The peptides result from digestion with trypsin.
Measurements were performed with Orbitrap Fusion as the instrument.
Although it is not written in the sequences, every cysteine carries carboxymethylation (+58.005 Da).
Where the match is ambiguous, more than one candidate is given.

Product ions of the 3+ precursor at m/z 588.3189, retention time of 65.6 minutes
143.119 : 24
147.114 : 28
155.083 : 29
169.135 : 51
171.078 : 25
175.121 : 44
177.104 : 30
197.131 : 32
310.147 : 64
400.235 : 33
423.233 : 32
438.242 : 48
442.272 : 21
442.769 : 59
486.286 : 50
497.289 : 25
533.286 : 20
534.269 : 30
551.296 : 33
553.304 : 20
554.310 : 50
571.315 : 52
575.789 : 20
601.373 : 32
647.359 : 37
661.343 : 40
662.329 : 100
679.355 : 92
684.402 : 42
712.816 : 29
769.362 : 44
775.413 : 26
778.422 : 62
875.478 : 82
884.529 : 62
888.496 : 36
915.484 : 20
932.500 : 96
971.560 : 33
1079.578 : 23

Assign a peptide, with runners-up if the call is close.
#1 IAKEEIFGPVQQIM(+31.99)K (prob. 90%)

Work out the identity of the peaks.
{"y1+": 147.114, "y2+": 310.147, "y3+": 423.233, "y4+": 551.296, "y5+": 679.355, "y6+": 778.422, "y7+": 875.478, "y7++": 438.242, "y8+": 932.500, "y9+": 1079.578, "b4+": 442.272, "b5+": 571.315, "b6+": 684.402, "b8+": 888.496, "y4-H2O+": 533.286, "y4-NH3+": 534.269, "y5-NH3+": 662.329, "b5-H2O+": 553.304, "int(GP)": 155.083, "int(PV-CO)": 169.135, "int(PV)": 197.131}

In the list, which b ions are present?
b4, b5, b6 and b8.

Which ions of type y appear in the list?
y1, y2, y3, y4, y5, y6, y7, y8 and y9.

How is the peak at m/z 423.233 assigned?
m/z 423.233 is labelled y3+, which refers to the last 3 residues (IMK), charge 1+.

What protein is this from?
Aldehyde dehydrogenase 1A1 (A0A8D1TNV3), residues 402 to 416; number of other genes with the same peptide: 2.